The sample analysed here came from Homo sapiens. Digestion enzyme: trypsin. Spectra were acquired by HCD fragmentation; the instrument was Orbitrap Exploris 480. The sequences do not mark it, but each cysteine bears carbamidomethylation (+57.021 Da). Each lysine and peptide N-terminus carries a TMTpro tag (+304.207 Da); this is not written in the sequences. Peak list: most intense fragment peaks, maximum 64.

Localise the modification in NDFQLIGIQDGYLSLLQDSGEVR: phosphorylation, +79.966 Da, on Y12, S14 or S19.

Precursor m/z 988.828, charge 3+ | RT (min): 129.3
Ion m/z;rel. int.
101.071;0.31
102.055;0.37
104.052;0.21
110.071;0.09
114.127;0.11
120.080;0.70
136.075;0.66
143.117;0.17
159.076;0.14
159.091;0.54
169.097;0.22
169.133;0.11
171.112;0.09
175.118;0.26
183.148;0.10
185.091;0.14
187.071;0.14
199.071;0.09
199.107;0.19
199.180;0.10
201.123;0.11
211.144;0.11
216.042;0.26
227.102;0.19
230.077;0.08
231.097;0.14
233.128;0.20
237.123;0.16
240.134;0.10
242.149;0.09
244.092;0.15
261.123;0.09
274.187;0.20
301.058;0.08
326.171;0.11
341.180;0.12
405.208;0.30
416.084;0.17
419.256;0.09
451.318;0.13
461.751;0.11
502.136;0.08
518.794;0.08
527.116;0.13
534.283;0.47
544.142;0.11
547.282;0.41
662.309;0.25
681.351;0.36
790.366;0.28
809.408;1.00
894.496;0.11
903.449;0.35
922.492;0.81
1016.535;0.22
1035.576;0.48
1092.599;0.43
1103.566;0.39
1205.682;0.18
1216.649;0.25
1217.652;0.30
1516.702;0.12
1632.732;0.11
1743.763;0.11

What is seen for y10 at 1103.566 and y11 at 1216.649 fits Y12 and does not fit S14. Ion evidence (y5 at 547.282, y8 at 903.449 and y10 at 1103.566) fits Y12, not S19. The peptide is NDFQLIGIQDGY(ph)LSLLQDSGEVR, with the modification on Y12.

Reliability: 0.99
Fragment annotation:
* 175.118 = y1
* 274.187 = y2
* 547.282 = y5
* 662.309 = y6
* 790.366 = y7
* 903.449 = y8
* 1016.535 = y9
* 1103.566 = y10
* 1216.649 = y11
* 1516.702 = y13
* 419.256 = b1
* 534.283 = b2
* 681.351 = b3
* 809.408 = b4
* 922.492 = b5
* 1035.576 = b6
* 1092.599 = b7
* 1205.682 = b8
* 894.496 = a5
* 143.117 = internal IG-CO
* 159.076 = internal GE-CO
* 171.112 = internal IG
* 187.071 = internal GE
* 201.123 = internal LS
* 242.149 = internal QL
* 244.092 = internal QD
* 301.058 = internal GY(ph)
* 416.084 = internal DGY(ph)
* 544.142 = internal QDGY(ph)
* 101.071 = imm Q
* 102.055 = imm E
* 120.080 = imm F
* 136.075 = imm Y
* 216.042 = imm Y(ph)
* 1217.652 = y11 13C